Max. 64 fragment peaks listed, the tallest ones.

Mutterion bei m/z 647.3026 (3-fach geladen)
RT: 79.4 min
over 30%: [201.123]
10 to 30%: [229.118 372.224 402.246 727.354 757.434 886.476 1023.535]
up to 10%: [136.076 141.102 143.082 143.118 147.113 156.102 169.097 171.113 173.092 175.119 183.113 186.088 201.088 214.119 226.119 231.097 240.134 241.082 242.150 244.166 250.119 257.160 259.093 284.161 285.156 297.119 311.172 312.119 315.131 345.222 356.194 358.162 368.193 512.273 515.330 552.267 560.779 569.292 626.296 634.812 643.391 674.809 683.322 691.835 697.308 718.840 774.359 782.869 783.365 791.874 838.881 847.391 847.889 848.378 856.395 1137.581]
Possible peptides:
1) DLEEANMNHENQLGGLR	near certain, 99%
Mods: none
Mass error: +0.3 ppm
Share of listed intensity explained: 75%
Cleavages seen: 14 of 16
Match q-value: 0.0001
Protein match: Myosin-4 (unc-54, P02566)
Residues: 1186-1202
Organism: Caenorhabditis elegans
Precursor neutral mass: 1938.886 Da
Stretches of unproven order: D1-L2, G15-L16
Labelled peaks:
ion	m/z
a2	201.123
b2	229.118
y4	402.246
y8	886.476
y9	1023.535
y7	757.434
y13^2+	727.354
y1	175.119
y10	1137.581
y9^2+	512.273
y15^2+	856.395
y5	515.330
y14^2+	791.874
y15-NH3^2+	847.889
internal LG	171.113
internal QL	242.150
y13-NH3^2+	718.840
y14-NH3^2+	783.365
internal EE	259.093
y12^2+	691.835
y10^2+	569.292
internal EE-H2O	241.082
internal AN	186.088
internal LG-CO	143.118
y14-H2O^2+	782.869
y15-H2O^2+	847.391
b3	358.162
y12-NH3^2+	683.322
internal EA	201.088
y6	643.391
y11^2+	634.812
internal EA-CO	173.092
internal EE-CO	231.097
y3	345.222
internal EAN-H2O	297.119
internal NQL	356.194
internal EAN	315.131
y11-NH3^2+	626.296
y10-NH3^2+	560.779

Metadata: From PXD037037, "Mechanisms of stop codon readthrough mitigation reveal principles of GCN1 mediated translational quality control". Species in the dataset: Caenorhabditis elegans and Homo sapiens. enzyme=trypsin. Fragment spectra were generated by HCD and measured on Q Exactive HF.